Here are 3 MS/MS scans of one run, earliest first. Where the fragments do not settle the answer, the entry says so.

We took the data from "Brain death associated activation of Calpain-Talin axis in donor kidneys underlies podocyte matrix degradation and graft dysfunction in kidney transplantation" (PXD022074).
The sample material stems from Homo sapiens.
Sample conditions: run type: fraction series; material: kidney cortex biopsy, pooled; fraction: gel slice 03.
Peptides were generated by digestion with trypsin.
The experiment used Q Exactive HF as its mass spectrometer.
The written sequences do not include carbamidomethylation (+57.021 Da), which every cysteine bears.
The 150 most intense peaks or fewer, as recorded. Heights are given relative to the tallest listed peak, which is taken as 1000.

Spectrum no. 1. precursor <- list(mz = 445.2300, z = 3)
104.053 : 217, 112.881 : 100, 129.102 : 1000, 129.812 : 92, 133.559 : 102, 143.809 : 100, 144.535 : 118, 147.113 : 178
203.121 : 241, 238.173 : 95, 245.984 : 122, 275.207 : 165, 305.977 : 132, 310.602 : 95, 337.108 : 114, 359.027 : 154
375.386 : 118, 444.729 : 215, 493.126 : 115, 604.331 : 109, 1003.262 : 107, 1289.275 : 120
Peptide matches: unassigned

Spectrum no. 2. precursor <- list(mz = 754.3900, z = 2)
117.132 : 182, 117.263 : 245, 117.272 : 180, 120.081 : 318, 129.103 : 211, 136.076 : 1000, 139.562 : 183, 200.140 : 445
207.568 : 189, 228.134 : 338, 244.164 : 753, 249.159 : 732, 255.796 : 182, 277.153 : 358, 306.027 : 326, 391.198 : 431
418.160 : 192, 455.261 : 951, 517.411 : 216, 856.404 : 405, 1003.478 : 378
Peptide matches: unassigned

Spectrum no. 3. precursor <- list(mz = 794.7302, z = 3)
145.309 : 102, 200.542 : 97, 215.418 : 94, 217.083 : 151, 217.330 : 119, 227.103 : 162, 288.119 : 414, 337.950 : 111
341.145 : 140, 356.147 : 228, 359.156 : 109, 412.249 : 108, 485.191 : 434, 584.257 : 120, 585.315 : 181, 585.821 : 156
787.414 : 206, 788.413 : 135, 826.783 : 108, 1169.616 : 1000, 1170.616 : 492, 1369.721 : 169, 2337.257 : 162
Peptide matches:
* AASEAPEEEVSLPWVHLAYQR, probability 60%
* something else, probability 40%
Explained peaks: 1169.616: y9+, 1170.616: y9+ iso1, 288.119: internal ASE, 787.414: y6+, 585.315: y9++, 1369.721: y11+, 227.103: internal PE, 585.821: y9++ iso1, 217.083: internal SE, 341.145: b4-H2O+, 788.413: y6+ iso1, 584.257: internal PEEEV, 359.156: b4+